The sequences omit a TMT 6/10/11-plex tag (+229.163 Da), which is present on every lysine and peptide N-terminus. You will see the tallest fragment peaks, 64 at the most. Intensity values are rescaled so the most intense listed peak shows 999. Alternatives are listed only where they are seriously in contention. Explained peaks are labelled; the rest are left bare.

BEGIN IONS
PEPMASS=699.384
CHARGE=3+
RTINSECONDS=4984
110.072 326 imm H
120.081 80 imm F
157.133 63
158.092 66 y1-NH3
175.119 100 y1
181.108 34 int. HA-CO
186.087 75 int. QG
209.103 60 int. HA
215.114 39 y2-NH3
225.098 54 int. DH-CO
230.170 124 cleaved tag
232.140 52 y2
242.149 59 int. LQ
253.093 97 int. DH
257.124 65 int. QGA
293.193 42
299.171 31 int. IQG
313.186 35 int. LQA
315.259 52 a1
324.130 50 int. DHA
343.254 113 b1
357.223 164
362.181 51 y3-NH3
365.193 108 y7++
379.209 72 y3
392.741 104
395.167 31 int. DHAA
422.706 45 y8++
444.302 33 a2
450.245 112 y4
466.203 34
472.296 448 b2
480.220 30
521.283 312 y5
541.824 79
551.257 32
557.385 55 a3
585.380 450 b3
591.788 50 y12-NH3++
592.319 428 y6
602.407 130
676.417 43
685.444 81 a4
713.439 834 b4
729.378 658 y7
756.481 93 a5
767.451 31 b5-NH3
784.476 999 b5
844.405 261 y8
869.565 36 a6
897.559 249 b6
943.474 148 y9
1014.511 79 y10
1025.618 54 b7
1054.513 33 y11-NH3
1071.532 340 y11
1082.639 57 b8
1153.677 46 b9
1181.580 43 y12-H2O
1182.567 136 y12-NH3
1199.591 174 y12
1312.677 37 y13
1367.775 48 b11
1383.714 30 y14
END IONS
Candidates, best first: {"LELQAIQGAVDHAAAFGR": "99%"}
Mods: only the fixed ones | Chemical formula: C90[13C]4H151N26[15N]O27 | Explained intensity: 92% | Cleavages seen: 17 of 17 | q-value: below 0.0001 | Organism: Equus caballus | Order not shown by the fragments: none

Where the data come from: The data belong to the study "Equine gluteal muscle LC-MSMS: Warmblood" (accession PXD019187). Biological source: Equus caballus. Snap-frozen gluteal muscle in RIPA buffer; FASP trypsin digest; C18 desalting; TMT10 labelling, pooled; OFFGEL fractionation into 12 fractions; EASY-nLC 1200 C18 nano-LC; Q Exactive HF-X, top 20 HCD. The sample: strain: Warmblood; material: gluteus medius muscle; mixed groups: myofibrillar myopathy and control horses in one TMT10 set; extract: RIPA buffer protein extract, tryptic peptides. Proteolysis was carried out with trypsin.